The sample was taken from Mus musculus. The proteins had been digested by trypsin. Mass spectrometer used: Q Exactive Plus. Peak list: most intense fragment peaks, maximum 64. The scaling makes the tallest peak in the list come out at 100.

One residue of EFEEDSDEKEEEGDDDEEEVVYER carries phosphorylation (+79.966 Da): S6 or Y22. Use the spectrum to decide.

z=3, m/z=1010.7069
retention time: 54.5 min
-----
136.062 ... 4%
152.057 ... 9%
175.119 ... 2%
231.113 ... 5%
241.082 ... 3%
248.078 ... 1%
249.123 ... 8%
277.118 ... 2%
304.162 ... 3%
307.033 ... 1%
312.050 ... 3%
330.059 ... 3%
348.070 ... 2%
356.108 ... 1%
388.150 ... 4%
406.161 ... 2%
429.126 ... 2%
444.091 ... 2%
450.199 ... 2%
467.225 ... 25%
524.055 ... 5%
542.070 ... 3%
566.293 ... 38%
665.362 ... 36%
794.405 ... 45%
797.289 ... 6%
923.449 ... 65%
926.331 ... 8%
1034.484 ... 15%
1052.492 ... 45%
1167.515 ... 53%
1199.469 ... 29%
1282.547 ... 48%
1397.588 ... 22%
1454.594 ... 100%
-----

Evidence: y7 at 923.449, y9 at 1167.515 and y12 at 1454.594. Fits S6. Does not fit Y22. S6 is the modified position, so the peptide reads EFEEDS(+79.97)DEKEEEGDDDEEEVVYER.

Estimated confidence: 99%
Peak labels:
- 175.12: y1
- 249.12: a2
- 277.12: b2
- 304.16: y2
- 388.15: b3-18
- 406.16: b3
- 450.20: y3-17
- 467.23: y3
- 566.29: y4
- 665.36: y5
- 794.41: y6
- 923.45: y7
- 1034.48: y8-18
- 1052.49: y8
- 1167.52: y9
- 1199.47: y20-98^2
- 1282.55: y10
- 1454.59: y12